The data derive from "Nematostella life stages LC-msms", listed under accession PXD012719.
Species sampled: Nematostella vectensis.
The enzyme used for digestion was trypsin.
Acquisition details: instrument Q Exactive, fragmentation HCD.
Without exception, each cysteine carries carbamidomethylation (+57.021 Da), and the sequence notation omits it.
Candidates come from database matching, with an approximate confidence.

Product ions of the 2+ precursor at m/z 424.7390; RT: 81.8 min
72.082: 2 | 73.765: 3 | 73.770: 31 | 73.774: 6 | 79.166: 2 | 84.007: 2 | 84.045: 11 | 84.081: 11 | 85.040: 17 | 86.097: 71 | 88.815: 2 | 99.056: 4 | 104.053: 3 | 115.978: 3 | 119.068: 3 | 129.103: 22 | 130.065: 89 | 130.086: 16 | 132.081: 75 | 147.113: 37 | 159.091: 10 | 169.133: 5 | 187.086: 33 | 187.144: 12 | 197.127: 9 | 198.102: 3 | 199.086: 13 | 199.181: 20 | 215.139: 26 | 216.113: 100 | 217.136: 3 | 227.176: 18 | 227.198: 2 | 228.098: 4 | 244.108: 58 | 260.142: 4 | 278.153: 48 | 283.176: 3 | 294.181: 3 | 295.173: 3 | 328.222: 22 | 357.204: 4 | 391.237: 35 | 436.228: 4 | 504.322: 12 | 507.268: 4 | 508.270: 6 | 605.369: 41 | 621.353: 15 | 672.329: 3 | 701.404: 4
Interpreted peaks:
147.113: y1
278.153: y2
391.237: y3
504.322: y4
605.369: y5
244.108: b2
129.103: y1-18
130.086: y1-17
260.142: y2-18
294.181: y5-18^2
216.113: a2
187.144: int. TI-28
197.127: int. TI-18
199.181: int. II-28
215.139: int. TI
227.176: int. II
328.222: int. TII
84.081: immonium K-17
86.097: immonium L/I
104.053: immonium M
159.091: immonium W
Interpretation: GWTIIMK - 98%
Precursor mass error: +1.0 ppm; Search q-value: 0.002; Measured neutral mass: 847.463 Da; Order not fixed by the main ion series: G1-W2